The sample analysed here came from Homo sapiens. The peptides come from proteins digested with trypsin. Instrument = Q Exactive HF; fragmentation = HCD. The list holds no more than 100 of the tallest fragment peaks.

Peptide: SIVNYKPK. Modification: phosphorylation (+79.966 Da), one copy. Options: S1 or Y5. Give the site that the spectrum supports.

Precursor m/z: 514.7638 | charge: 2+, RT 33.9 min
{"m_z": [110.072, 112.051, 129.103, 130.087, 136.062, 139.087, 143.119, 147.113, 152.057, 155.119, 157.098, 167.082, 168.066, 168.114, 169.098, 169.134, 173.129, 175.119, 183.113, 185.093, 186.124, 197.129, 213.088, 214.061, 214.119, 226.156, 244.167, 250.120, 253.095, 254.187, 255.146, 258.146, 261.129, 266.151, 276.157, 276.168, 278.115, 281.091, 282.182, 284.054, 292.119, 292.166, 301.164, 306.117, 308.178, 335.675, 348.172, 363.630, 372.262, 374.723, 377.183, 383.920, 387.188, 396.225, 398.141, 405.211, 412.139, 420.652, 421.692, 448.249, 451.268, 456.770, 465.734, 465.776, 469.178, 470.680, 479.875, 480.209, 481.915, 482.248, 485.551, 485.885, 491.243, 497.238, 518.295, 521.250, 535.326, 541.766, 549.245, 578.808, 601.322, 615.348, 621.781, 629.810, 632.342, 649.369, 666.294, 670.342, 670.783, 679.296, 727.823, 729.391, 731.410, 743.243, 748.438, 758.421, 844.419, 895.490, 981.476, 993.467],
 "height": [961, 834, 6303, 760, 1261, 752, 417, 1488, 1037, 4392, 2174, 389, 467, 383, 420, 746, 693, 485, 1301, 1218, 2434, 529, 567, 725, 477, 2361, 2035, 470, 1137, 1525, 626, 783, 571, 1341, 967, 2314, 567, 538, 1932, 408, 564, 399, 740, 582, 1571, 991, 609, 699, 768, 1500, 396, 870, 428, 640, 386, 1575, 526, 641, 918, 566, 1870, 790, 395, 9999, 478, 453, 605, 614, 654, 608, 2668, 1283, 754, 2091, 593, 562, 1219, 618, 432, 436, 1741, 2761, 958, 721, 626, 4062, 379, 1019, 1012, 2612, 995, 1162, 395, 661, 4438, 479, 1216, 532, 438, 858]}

S[Phospho]IVNYKPK, with S1 as the site. Ion(s) y6^2 at 374.723, y5 at 649.369 and y6 at 748.438: match for S1, no match for Y5.

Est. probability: 99%
Peaks accounted for:
129.103 y1-H2O
130.087 y1-NH3
147.113 y1
183.113 b2-H3PO4
226.156 y2-H2O
244.167 y2
253.095 a2
281.091 b2
282.182 b3-H3PO4
372.262 y3
374.723 y6^2
377.183 int. VNY
396.225 b4-H3PO4
465.776 precursor-H3PO4^2
518.295 y4-NH3
535.326 y4
632.342 y5-NH3
649.369 y5
731.410 y6-NH3
748.438 y6